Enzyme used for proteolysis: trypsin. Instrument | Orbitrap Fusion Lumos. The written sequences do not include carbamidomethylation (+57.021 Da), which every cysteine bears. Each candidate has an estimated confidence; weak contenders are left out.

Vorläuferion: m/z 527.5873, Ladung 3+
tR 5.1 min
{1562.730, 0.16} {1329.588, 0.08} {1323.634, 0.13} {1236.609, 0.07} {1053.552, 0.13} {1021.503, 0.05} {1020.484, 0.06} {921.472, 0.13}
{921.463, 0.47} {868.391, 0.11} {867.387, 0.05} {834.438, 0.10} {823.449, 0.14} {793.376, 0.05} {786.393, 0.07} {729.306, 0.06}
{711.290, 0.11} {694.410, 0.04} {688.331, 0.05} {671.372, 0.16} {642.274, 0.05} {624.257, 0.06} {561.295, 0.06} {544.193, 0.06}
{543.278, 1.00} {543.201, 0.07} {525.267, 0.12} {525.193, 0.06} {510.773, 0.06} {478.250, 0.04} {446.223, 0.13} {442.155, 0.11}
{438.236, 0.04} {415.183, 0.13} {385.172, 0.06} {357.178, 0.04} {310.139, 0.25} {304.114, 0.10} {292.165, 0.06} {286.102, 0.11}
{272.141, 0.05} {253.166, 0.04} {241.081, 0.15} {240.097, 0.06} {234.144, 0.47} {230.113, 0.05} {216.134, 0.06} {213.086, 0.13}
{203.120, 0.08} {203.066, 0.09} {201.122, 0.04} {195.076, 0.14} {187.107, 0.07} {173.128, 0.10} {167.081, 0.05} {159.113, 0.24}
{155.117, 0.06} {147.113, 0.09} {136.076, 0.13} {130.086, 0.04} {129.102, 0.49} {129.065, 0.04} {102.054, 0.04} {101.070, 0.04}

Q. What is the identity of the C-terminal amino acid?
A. K, that is, lysine.

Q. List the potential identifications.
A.
1) QESDTVSYKPPDSK 99%

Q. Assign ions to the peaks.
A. 101.070 is a1; 102.054 is immonium E; 129.102 is y1-18; 130.086 is y1-17; 136.076 is immonium Y; 147.113 is y1; 159.113 is int VS-28; 173.128 is int TV-28; 187.107 is int VS; 201.122 is int TV; 203.066 is int SD; 213.086 is int PD; 216.134 is y2-18; 230.113 is a2; 234.144 is y2; 240.097 is b2-18; 241.081 is b2-17; 272.141 is y5^2; 286.102 is int SDT-18; 292.165 is int YK; 304.114 is int SDT; 310.139 is int PPD; 438.236 is int KPPD; 442.155 is b4-18; 446.223 is y4; 510.773 is y9^2; 525.267 is y5-18; 543.201 is b5-18; 543.278 is y5; 544.193 is b5-17; 561.295 is y10^2; 642.274 is b6-18; 671.372 is y6; 729.306 is b7-18; 834.438 is y7; 921.463 is y8; 1236.609 is y11; 1323.634 is y12; 1329.588 is b12-18

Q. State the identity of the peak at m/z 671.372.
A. Ion y6 is the peak at m/z 671.372: the last 6 residues (KPPDSK), charge 1+.